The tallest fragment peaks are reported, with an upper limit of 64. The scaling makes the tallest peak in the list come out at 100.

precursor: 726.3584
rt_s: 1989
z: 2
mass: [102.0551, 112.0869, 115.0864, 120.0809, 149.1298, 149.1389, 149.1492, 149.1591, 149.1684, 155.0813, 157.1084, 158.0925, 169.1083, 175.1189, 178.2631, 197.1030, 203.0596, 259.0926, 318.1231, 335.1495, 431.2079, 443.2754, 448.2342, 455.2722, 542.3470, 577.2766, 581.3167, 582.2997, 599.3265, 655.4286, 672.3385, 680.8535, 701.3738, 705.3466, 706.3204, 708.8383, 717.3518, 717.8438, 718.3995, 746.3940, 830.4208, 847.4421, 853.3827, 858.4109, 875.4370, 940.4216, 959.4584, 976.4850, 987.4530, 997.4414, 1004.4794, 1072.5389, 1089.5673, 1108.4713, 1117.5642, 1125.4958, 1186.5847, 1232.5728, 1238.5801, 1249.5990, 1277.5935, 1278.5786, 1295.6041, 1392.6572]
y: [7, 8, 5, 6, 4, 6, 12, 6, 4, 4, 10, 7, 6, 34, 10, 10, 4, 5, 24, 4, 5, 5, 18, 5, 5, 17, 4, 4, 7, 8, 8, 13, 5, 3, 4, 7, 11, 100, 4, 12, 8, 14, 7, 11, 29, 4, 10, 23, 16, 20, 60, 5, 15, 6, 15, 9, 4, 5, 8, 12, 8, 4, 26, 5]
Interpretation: RGLQGSFEELC[Carbamidomethyl]R [0.99]
Modifications: carbamidomethylation on C11; Chemical formula: C60H98N20O20S; Theoretical neutral mass: 1450.6987 Da; Mass error: +2.4 ppm; Cleavages seen: 11 of 11; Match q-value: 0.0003; From protein: Long-chain-fatty-acid--CoA ligase 1 (Acsl1, P41216); Position in protein: 616-627; Protein's organism: Mus musculus; Observed mass: 1450.702 Da
Ions assigned: 102.0551 -> imm. E, 112.0869 -> imm. R-NH3, 120.0809 -> imm. F, 157.1084 -> y1-H2O, 158.0925 -> y1-NH3, 175.1189 -> y1, 197.1030 -> b2-NH3, 259.0926 -> EE internal, 318.1231 -> y2-NH3, 335.1495 -> y2, 431.2079 -> y3-NH3, 448.2342 -> y3, 455.2722 -> b4, 577.2766 -> y4, 581.3167 -> b6-H2O, 582.2997 -> b6-NH3, 599.3265 -> b6, 706.3204 -> y5, 717.3518 -> parent-H2O++, 717.8438 -> parent-NH3++, 718.3995 -> a7, 746.3940 -> b7, 847.4421 -> a8, 853.3827 -> y6, 858.4109 -> b8-NH3, 875.4370 -> b8, 940.4216 -> y7, 976.4850 -> a9, 987.4530 -> b9-NH3, 997.4414 -> y8, 1004.4794 -> b9, 1089.5673 -> a10, 1108.4713 -> y9-NH3, 1117.5642 -> b10, 1125.4958 -> y9, 1238.5801 -> y10, 1249.5990 -> a11, 1277.5935 -> b11, 1278.5786 -> y11-NH3, 1295.6041 -> y11

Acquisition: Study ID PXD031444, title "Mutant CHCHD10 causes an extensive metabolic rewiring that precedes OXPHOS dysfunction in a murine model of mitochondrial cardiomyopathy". The sample was sourced from Mus musculus. Experimental condition: material: heart. Proteolysis: trypsin. Acquisition details: instrument Orbitrap Fusion Lumos, fragmentation HCD.